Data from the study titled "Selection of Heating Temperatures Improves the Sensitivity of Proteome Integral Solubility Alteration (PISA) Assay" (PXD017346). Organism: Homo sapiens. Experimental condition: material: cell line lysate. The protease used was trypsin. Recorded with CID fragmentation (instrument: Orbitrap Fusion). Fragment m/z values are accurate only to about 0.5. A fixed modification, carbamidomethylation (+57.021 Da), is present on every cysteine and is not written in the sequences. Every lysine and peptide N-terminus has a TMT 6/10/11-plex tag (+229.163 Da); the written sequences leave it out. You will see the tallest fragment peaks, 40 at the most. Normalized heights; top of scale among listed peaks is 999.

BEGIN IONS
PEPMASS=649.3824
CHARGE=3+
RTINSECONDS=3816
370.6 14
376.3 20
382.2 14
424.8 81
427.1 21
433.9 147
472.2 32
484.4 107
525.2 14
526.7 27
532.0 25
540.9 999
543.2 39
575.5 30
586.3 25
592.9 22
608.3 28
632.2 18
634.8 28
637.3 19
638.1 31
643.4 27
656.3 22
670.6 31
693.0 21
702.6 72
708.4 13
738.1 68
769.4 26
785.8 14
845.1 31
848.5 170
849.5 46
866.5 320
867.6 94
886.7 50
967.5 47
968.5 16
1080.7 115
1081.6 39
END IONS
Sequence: EGGLGPLNIPLLADVT(-18.01)R, more likely than not, 70% / EGGLGPLNIPLLAD(-18.01)VTR, less likely, 15%
The site of the modification is ambiguous.
Source protein: Peroxiredoxin-2 (PRDX2, P32119)
Taxon: Homo sapiens
Peak labels (top candidate): 540.9 b9(2+), 866.5 y8, 848.5 y8-H2O, 433.9 y8(2+), 1080.7 b9, 484.4 b8(2+), 867.6 y8+i, 424.8 y8-H2O(2+), 702.6 b12(2+), 886.7 b16(2+), 967.5 b8, 849.5 y8-H2O+i, 1081.6 b9+i, 543.2 y5, 472.2 y4, 845.1 b15(2+), 769.4 y7, 586.3 b4, 656.3 y6, 968.5 b8+i